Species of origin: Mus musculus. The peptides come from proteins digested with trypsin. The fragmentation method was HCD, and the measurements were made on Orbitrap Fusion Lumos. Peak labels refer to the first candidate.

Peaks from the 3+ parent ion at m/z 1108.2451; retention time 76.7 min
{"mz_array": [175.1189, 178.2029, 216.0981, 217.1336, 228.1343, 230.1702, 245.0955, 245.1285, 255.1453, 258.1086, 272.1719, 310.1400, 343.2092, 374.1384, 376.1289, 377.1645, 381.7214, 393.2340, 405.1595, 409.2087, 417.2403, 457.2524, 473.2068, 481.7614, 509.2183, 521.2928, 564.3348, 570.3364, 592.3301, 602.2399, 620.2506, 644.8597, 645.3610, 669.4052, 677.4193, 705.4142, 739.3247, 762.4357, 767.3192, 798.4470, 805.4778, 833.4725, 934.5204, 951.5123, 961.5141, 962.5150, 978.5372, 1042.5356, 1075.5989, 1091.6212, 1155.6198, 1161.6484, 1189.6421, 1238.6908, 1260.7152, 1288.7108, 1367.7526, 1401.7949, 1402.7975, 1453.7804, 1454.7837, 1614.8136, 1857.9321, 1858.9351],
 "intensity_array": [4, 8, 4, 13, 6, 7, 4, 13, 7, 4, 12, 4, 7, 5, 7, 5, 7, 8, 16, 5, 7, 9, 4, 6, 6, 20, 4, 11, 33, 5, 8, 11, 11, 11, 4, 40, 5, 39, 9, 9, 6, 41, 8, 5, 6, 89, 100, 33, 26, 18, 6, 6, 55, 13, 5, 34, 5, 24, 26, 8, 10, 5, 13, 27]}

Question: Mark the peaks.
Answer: 175.12 is y1 +R; 272.17 is y2 +P; 343.21 is y3 +A; 457.25 is y4 +N; 570.34 is y5 +I; 669.41 is y6 +V; 798.45 is y7 +E; 1042.54 is y9 +PM[Oxidation]; 1155.62 is y10 +I; 393.23 is b1 +[TMT6plex]-Y; 521.29 is b2 +Q; 592.33 is b3 +A; 705.41 is b4 +L; 762.44 is b5 +G; 833.47 is b6 +A; 962.52 is b7 +E; 1075.60 is b8 +L; 1189.64 is b9 +N; 1288.71 is b10 +V; 1401.79 is b11 +L; 255.15 is y2-NH3; 978.54 is y9-CH4SO; 1091.62 is y10-CH4SO; 1238.69 is y11-CH4SO; 1453.78 is y13-CH4SO; 1857.93 is y16-CH4SO; 564.33 is a3; 677.42 is a4; 805.48 is a6; 934.52 is a7; 1161.65 is a9; 1260.72 is a10; 216.10 is int. SQ; 217.13 is int. PF-CO; 228.13 is int. LN; 245.10 is int. PM[Oxidation]; 245.13 is int. PF; 258.11 is int. GAE; 374.14 is int. PM[Oxidation]E; 376.13 is int. C[Carbamidomethyl]SQ; 405.16 is int. PFC[Carbamidomethyl]; 473.21 is int. PM[Oxidation]EV; 620.25 is int. PFC[Carbamidomethyl]SQ; 767.32 is int. PFC[Carbamidomethyl]SQF; 230.17 is cleaved tag; 1402.80 is b11 13C; 1454.78 is y13-CH4SO 13C; 1858.94 is y16-CH4SO 13C

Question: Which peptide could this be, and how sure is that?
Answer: [TMT6plex]-YQALGAELNVLPFC[Carbamidomethyl]SQFIPM[Oxidation]EVINAPR
ID confidence: confident, 99%

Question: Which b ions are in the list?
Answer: b1, b2, b3, b4, b5, b6, b7, b8, b9, b10 and b11.